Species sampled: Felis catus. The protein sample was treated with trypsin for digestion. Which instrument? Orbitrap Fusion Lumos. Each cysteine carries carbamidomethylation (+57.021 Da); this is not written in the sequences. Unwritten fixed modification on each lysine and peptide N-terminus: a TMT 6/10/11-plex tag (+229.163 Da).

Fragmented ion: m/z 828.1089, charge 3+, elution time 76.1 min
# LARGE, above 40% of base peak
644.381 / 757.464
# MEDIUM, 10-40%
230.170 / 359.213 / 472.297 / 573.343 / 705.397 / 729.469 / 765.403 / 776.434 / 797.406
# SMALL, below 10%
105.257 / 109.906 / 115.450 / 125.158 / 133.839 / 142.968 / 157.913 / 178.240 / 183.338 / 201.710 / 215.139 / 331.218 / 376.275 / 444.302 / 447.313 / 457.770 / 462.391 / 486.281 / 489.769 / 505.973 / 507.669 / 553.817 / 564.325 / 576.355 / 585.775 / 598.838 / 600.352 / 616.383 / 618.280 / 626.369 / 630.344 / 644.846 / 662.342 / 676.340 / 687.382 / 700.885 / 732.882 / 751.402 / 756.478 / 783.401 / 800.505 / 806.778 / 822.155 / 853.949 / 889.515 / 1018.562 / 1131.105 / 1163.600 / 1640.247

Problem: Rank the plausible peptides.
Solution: KM(ox)EDGVGCLEIAEEAK
ID confidence: 99%

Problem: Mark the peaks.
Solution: 776.43 y5, 797.41 b10²⁺, 230.17 intact tag, 705.40 y4, 576.36 y3, 806.78 parent-CH4SO³⁺, 676.34 b8²⁺, 447.31 y2, 489.77 b4²⁺, 376.28 y1, 732.88 b9²⁺, 889.52 y6, 687.38 y4-H2O, 853.95 b11²⁺, 1018.56 y7

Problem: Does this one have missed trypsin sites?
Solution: 1 missed, following K1.

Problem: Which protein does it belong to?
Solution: Myosin-9 (MYH9, A0ABI7YXZ1), residues 1393 to 1408.

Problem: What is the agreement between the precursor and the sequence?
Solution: theoretical_mz=828.1094; error=-0.6 ppm.

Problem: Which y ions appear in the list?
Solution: y1, y2, y3, y4, y5, y6 and y7.